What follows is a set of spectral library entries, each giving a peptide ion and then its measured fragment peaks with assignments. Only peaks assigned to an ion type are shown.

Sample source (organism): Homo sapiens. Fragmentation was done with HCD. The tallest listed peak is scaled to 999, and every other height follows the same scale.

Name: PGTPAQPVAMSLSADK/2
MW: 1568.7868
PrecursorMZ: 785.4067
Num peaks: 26
129.103 62 y1-H2O
147.113 83 y1
155.083 162 b2
169.098 87 PA internal
256.131 294 b3
262.142 63 y2
297.157 373 PAQ internal
333.179 62 y3
420.214 104 y4
424.222 92 b5
534.271 181 b6-H2O
552.284 207 b6
564.793 117 y11-H2O(2+)
620.330 132 y6
657.846 250 y13(2+)
699.364 128 y14-H2O(2+)
708.365 73 y14(2+)
728.360 63 y15-NH3(2+)
751.373 90 y7
776.403 105 p-H2O(2+)
776.903 178 p-NH3(2+)
822.402 133 y8
1018.531 999 y10
1129.571 123 y11-NH3
1146.587 111 y11
1314.687 238 y13
ID confidence: 0.99

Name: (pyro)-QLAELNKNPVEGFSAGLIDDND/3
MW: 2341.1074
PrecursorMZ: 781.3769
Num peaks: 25
120.081 430 immonium F
201.087 322 AE internal
229.118 113 VE internal
231.061 304 y2-NH3
248.087 171 y2
268.165 95 a3
296.160 170 b3
326.171 230 PVE internal
346.087 169 y3-NH3
383.194 94 PVEG internal
425.202 312 b4
461.116 353 y4-NH3
478.143 200 y4
538.287 268 b5
574.202 198 y5-NH3
591.224 201 y5
652.333 113 b6
744.307 98 y7-NH3
761.331 94 y7
832.371 96 y8
876.453 128 b17(2+)
894.467 999 b8
919.408 110 y9
1090.589 184 b10
1276.649 96 b12
ID confidence: 0.99

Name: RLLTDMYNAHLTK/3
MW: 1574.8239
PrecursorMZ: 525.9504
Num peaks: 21
110.072 147 immonium H
129.103 164 y1-H2O
130.087 92 y1-NH3
136.076 579 immonium Y
147.113 107 y1
248.161 93 y2
251.150 80 HL internal
323.148 73 NAH internal
383.276 91 b3
423.728 62 y7(2+)
498.306 119 y4
520.272 65 p-NH3(3+)
569.342 161 y5
599.354 999 b5
608.307 63 b10(2+)
666.358 84 y6-NH3
683.387 340 y6
730.393 593 b6
846.451 199 y7
893.456 109 b7
1078.537 97 b9
ID confidence: 0.99

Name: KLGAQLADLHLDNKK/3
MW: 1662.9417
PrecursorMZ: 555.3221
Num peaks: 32
110.072 216 immonium H
129.066 67 GA internal
129.102 999 y1-H2O
130.086 155 y1-NH3
147.113 172 y1
200.105 58 AQ internal
223.155 73 LH-CO internal
242.150 37 QL internal
242.186 61 b2
243.145 88 NK internal
251.150 279 LH internal
257.125 148 GAQ internal
275.208 66 y2
364.235 67 LHL internal
366.178 98 DLH internal
370.207 89 LGAQ internal
377.713 91 y6(2+)
389.251 186 y3
434.256 142 y7(2+)
504.277 166 y4
611.391 69 b6
617.361 309 y5
711.885 39 y13(2+)
754.419 112 y6
780.431 73 b8-NH3
797.451 300 b8
867.511 92 y7
910.532 118 b9
982.541 75 y8
1053.573 111 y9
1054.576 140 y9 iso1
1166.648 75 y10
ID confidence: 0.99

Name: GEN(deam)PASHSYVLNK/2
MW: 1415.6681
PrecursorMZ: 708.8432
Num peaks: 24
110.071 318 immonium H
129.103 623 y1-H2O
130.086 322 y1-NH3
136.076 297 immonium Y
147.113 439 y1
159.076 294 a2
187.072 495 b2
244.129 357 y2-NH3
256.129 115 PAS internal
261.157 560 y2
374.241 247 y3
487.232 120 HSYV internal
549.784 240 y10-NH3(2+)
558.290 999 y10(2+)
615.814 359 y11(2+)
636.370 116 y5
723.405 291 y6
860.462 341 y7
947.493 209 y8
1018.533 120 y9
1043.449 369 b10
1115.583 243 y10
1156.543 215 b11
1270.567 116 b12
ID confidence: 0.99